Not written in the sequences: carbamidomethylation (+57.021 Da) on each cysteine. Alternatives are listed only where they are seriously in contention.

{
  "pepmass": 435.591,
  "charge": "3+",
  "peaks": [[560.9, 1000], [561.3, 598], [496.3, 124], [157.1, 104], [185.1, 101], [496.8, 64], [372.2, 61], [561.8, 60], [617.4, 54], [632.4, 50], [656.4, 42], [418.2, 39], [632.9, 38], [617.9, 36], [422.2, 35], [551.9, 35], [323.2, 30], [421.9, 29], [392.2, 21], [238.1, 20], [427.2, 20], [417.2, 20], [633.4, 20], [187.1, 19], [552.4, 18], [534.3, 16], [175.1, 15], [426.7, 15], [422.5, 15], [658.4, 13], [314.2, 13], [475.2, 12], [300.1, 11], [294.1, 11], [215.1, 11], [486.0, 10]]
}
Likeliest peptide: ALEILQFTNKK, 0.90
Elemental formula: C60H101N15O17 | Explained intensity: 53% | Cleavages seen: 3 of 10 | Source protein: Large ribosomal subunit protein uL22 (rplV, A0A1E7YTX1) | Residues: 32-42 | Organism: Acidithiobacillus caldus | Precursor neutral mass: 1303.751 Da | Order not shown by the fragments: I4-K11
Peaks accounted for:
* 157.1 = a2
* 185.1 = b2
* 372.2 = y3-NH3
* 496.3 = y8++
* 551.9 = y9-H2O++
* 560.9 = y9++
* 617.4 = y10++

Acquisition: This one is from Acidithiobacillus caldus. Conditions of this sample: material: planktonic cells. Peptides were produced with trypsin as the protease. Instrument used: LTQ Orbitrap Elite. Low-resolution MS/MS; allow 0.5 m/z on fragment masses.